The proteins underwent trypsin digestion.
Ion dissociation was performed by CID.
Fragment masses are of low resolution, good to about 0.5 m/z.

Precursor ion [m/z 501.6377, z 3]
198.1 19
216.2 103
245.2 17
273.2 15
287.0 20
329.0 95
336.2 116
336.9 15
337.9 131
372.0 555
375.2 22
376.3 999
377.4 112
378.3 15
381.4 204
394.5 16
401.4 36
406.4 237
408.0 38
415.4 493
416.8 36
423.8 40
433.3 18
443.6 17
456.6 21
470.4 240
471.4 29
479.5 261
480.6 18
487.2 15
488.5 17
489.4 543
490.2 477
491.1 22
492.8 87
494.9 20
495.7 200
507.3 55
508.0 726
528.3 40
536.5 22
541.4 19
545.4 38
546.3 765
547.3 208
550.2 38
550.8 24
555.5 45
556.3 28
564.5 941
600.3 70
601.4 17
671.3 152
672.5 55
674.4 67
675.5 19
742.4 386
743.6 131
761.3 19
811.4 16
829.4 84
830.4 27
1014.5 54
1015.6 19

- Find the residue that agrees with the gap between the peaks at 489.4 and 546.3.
  A difference of 56.9 is observed; it matches glycine (G), residue mass 57.0.

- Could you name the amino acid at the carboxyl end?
  The residue is lysine (K).

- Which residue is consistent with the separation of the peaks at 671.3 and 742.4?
  A difference of 71.1 is observed; it matches alanine (A), residue mass 71.0.

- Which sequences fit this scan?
  (tmt)-IQEAASQGLK(tmt)
Match probability: 0.99

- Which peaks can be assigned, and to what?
  376.3: y1
489.4: y2
546.3: y3
674.4: y4
337.9: y4^2
381.4: y5^2
416.8: y6^2
600.3: b3
671.3: b4
336.2: b4^2
742.4: b5
372.0: b5^2
829.4: b6
415.4: b6^2
479.5: b7^2
1014.5: b8
508.0: b8^2
564.5: b9^2
528.3: y3-H2O
406.4: b6-H2O^2
470.4: b7-H2O^2
495.7: precursor-H2O^3
377.4: y1+i
547.3: y3+i
601.4: b3+i
672.5: b4+i
675.5: y4+i
743.6: b5+i
830.4: b6+i
1015.6: b8+i

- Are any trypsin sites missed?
  Zero missed sites.